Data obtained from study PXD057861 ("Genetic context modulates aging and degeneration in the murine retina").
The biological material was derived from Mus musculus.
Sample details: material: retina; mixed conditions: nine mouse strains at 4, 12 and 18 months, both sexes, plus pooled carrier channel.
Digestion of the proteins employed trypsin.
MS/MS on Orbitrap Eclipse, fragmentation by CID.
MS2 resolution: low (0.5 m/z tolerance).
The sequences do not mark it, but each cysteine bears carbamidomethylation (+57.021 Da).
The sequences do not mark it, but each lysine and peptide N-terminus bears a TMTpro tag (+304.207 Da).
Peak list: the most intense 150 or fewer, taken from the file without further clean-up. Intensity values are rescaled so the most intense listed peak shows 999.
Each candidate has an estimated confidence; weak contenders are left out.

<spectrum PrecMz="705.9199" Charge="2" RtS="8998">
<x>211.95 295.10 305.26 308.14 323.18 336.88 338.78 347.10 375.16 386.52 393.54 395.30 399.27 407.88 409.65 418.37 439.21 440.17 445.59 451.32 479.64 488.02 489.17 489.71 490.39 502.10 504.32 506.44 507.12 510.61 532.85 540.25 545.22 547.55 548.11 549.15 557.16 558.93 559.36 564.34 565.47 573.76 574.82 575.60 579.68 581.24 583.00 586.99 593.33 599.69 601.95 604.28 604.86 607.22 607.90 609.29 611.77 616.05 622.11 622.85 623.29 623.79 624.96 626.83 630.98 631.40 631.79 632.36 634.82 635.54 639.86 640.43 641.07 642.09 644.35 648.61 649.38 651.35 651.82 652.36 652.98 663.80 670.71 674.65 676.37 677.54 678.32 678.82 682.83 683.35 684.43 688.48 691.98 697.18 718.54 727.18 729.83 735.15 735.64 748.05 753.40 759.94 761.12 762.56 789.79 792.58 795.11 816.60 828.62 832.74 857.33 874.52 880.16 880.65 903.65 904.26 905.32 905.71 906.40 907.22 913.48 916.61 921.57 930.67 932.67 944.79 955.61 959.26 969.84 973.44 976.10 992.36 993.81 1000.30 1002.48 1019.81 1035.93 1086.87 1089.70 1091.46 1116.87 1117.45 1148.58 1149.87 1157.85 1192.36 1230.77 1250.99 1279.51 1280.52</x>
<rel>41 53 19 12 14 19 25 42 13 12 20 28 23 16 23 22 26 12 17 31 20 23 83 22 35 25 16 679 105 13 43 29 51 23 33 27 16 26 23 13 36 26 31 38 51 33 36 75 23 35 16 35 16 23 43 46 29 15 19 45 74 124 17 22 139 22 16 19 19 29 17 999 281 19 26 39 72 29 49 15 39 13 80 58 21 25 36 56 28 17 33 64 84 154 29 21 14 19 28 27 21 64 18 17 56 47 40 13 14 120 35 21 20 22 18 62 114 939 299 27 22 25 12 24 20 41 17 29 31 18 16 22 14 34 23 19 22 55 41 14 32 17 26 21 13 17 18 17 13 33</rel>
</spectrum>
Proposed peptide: LFIGGLPNYL, very strong, 99%
Mods: only the fixed ones | Monoisotopic mass: 1409.8243 Da | Precursor mass error: +0.7 ppm | Explained intensity: 25% | Cleavages seen: 6 of 9 | Taxon: Mus musculus | Neutral mass: 1409.825 Da | Peptide ends: one end was not made by the enzyme | Residues whose order the peaks leave open: I3-G4, P7-N8, Y9-L10
Peak annotations: 506.44 (y(4)) | 418.37 (b(1)) | 565.47 (b(2)) | 735.64 (b(4)) | 792.58 (b(5)) | 905.71 (b(6)) | 1116.87 (b(8)) | 547.55 (b(2)-H2O) | 697.18 (p-H2O++)